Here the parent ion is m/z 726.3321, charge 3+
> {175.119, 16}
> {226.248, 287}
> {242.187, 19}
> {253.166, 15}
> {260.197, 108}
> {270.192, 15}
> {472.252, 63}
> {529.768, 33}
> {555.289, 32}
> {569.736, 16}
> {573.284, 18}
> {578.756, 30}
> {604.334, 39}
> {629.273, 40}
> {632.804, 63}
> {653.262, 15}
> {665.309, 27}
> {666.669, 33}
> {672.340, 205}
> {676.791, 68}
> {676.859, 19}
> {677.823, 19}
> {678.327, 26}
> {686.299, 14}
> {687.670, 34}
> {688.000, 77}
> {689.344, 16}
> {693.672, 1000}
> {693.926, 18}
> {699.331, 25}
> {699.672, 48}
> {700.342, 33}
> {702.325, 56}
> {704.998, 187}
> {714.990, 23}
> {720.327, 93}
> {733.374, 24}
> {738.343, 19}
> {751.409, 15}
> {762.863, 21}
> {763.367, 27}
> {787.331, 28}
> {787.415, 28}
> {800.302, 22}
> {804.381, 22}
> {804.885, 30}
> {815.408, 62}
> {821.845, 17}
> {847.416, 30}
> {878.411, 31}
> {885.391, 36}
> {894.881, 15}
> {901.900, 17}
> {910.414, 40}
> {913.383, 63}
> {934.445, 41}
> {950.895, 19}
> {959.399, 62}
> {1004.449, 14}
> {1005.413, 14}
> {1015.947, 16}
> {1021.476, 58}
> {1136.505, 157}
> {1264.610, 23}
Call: LRSDT[Phospho]M[Oxidation]IKDSSNESQEIK (fairly high, 90%); or LRS[Phospho]DTM[Oxidation]IKDSSNESQEIK (very low, 10%)
The peaks do not settle the modification site.
Mods: phosphorylation on T5 and oxidation on M6; Error: +1.2 ppm; Observed mass: 2175.974 Da; Order not fixed by the main ion series: L1-R2, S3-D4, S14-Q15
Annotation, taking the likeliest candidate: y2 = 260.197, y5 = 604.334, y6 = 733.374, y7 = 847.416, y8 = 934.445, y9 = 1021.476, y10 = 1136.505, y11 = 1264.610, y11²⁺ = 632.804, y12²⁺ = 689.344, y13²⁺ = 762.863, b2 = 270.192, b4 = 472.252, b5 = 653.262, b6 = 800.302, b7 = 913.383, b9²⁺ = 578.756, b13²⁺ = 787.331, b15²⁺ = 894.881, b16²⁺ = 959.399, b17²⁺ = 1015.947, y2-H2O = 242.187, y9-NH3 = 1004.449, y14-H3PO4²⁺ = 804.381, b2-NH3 = 253.166, b5-H3PO4 = 555.289, b6-H3PO4 = 702.325, b7-H3PO4 = 815.408, b9-H3PO4²⁺ = 529.768, b10-H3PO4²⁺ = 573.284, b13-H3PO4²⁺ = 738.343, b14-H2O²⁺ = 821.845, b16-H3PO4²⁺ = 910.414, b16-NH3²⁺ = 950.895, a7 = 885.391, precursor-H3PO4³⁺ = 693.672, precursor-CH4SO³⁺ = 704.998, precursor-H2O³⁺ = 720.327, y13²⁺+i = 763.367, y14-H3PO4²⁺+i = 804.885

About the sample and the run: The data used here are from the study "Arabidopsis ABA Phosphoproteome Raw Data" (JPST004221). Taxon: Arabidopsis thaliana. The study tracks how the Arabidopsis phosphoproteome responds to abscisic acid over time in shoots and roots. Two-week-old wild-type Col-0 seedlings were treated with 50 µM ABA for 0, 15, 30 and 90 min, with three independent biological replicates per condition. Sample conditions: strain: Col-0; genotype: wild type; material: root; treatment: abscisic acid (ABA); dose: 50 µM; time: 0 min; extract: phosphopeptide enrichment (HAMMOC). Proteins were cut into peptides with trypsin. Peptides were fragmented with HCD and the spectra were recorded on Q Exactive.